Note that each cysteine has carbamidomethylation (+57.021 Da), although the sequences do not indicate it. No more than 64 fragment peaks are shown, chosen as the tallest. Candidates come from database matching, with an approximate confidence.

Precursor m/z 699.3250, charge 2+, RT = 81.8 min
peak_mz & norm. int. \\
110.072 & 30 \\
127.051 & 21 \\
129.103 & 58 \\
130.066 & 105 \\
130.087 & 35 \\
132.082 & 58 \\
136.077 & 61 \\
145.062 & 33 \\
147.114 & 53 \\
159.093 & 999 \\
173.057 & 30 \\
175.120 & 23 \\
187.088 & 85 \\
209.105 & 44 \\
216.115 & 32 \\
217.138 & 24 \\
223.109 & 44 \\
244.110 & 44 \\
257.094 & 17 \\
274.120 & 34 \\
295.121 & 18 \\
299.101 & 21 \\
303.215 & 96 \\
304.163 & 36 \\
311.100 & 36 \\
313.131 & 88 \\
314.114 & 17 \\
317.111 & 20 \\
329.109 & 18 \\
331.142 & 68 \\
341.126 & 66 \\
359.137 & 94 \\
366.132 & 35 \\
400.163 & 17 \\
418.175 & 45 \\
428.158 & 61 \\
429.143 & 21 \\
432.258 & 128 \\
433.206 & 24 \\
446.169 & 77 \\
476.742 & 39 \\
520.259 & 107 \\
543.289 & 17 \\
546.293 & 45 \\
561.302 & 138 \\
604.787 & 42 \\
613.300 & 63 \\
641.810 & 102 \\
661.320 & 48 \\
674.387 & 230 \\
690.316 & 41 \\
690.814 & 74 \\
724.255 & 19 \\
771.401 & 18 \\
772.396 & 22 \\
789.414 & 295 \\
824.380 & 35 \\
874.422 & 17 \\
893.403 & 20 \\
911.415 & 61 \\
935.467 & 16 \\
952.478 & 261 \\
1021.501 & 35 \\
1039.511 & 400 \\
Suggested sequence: N[+0.9840]GWSYDIEERK [secure]
Calculated mass: 1396.6259 Da | Cleavages seen: 10 of 10 | Protein match: NADH dehydrogenase [ubiquinone] iron-sulfur protein 4, mitochondrial (NDUFS4, O43181) | Protein positions: 141-151 | Neutral mass: 1396.635 Da | Order not shown by the fragments: none
Fragment ions:
147.114 → y1
303.215 → y2
432.258 → y3
561.302 → y4
674.387 → y5
789.414 → y6
952.478 → y7
476.742 → y7 2+
1039.511 → y8
520.259 → y8 2+
613.300 → y9 2+
641.810 → y10 2+
173.057 → b2
359.137 → b3
446.169 → b4
724.255 → b6
129.103 → y1-H2O
130.087 → y1-NH3
543.289 → y4-H2O
771.401 → y6-H2O
1021.501 → y8-H2O
604.787 → y9-NH3 2+
341.126 → b3-H2O
428.158 → b4-H2O
429.143 → b4-NH3
145.062 → a2
331.142 → a3
418.175 → a4
690.316 → prec-H2O 2+
690.814 → prec-NH3 2+
216.115 → int GW-CO
244.110 → int GW
274.120 → int WS
366.132 → int SYD
136.077 → Imm-Y
159.093 → Imm-W

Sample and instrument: The origin of the sample is Homo sapiens. Conditions of this sample: method: Q Exactive, LC-MS/MS. The proteins had been digested by trypsin. Dissociation method: HCD.